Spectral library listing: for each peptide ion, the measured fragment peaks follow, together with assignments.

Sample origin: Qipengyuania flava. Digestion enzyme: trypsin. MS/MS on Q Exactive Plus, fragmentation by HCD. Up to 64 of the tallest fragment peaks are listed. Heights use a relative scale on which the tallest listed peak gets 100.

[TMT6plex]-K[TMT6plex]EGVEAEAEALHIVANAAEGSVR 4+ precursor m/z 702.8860
```text
102.05 5 (imm(E))
110.07 100 (imm(H))
120.08 3
136.08 5
175.12 11 (y1)
223.15 6 (int. LH-CO)
227.10 3
230.17 10 (intact tag)
251.15 7 (int. LH)
288.20 15
301.24 4
358.74 4 (b2^2+)
376.28 11
399.19 3
410.16 4
414.33 3
418.24 8 (y4)
447.31 7
501.30 5 (b5^2+)
512.24 7
529.35 6
536.82 3 (b6^2+)
547.28 4 (y5)
560.40 3
561.36 5
565.65 7
571.37 10
574.98 30 (b12^3+)
601.34 17 (b7^2+)
612.33 4 (y12^2+)
612.68 10 (b13^3+)
618.32 6 (y6)
629.34 7
636.35 3
636.86 19 (b8^2+)
642.36 9
645.70 5 (b14^3+)
646.36 4
660.43 4
687.39 6
689.36 6 (y7)
700.88 6
707.72 3
736.40 8
736.90 85 (b10^2+)
764.49 4
779.45 4
779.93 3
788.49 4
792.95 4
793.44 44 (b11^2+)
797.44 5
803.40 13 (y8)
859.52 5
865.52 3
874.44 24 (y9)
911.96 6
973.50 41 (y10)
1010.56 6
1023.48 7
1082.59 4
1086.59 18 (y11)
1087.61 14
1223.64 3 (y12)
```
Confidence: 99%